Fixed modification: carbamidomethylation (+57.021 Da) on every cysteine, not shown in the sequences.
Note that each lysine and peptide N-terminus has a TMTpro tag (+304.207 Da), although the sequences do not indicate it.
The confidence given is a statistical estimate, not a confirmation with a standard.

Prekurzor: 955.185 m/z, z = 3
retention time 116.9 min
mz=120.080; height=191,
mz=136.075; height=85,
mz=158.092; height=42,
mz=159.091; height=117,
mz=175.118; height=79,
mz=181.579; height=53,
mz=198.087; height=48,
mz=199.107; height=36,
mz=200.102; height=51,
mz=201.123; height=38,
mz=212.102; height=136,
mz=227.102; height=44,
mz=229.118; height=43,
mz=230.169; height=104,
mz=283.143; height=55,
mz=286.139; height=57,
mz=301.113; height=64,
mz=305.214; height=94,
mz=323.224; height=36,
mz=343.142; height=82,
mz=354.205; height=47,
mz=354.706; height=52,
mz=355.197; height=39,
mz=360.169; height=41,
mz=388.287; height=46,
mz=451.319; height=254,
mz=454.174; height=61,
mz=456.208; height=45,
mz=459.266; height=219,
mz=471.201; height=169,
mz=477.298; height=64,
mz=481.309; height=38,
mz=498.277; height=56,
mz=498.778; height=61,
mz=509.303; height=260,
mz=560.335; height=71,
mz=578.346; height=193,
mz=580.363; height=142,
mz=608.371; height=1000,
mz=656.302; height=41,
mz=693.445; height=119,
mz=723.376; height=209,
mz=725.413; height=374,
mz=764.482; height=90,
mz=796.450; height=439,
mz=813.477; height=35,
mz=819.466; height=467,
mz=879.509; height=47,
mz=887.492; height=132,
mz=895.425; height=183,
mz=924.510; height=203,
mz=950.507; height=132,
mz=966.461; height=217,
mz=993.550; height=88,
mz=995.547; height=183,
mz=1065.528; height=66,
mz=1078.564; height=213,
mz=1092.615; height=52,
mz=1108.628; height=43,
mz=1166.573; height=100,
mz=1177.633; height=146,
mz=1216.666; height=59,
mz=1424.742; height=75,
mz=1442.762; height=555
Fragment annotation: y1 = 175.12; y4 = 459.27; y8 = 887.49; b2 = 477.30; b3 = 578.35; b4 = 725.41; b5 = 796.45; b6 = 924.51; b7 = 995.55; b8 = 1108.63; y1-NH3 = 158.09; y13-NH3 = 1424.74; b3-H2O = 560.34; PETQ internal = 456.21; immonium F = 120.08; tag ion = 305.21
Candidate sequences:
1. TATFAQALQSVPETQVSILDNGLR (confidence 90%)
PTMs: only the fixed ones
Calculated mass: 2862.5412 Da
Matched intensity: 29%
Cleavages seen: 10 of 23
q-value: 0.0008
Source protein: Cytochrome b-c1 complex subunit 1, mitochondrial (Uqcrc1, Q9CZ13)
Precursor neutral mass: 2862.533 Da
Residues the ladder does not order: T1-A2, Q9-V16, S17-D20, N21-L23

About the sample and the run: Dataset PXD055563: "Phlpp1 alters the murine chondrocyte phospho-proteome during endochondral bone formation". The sample was sourced from Mus musculus. Recorded for this sample: material: chondrocytes; extract: total protein (unenriched); fraction: 09. The digest was prepared with trypsin. Instrument for these spectra: Orbitrap Fusion Lumos.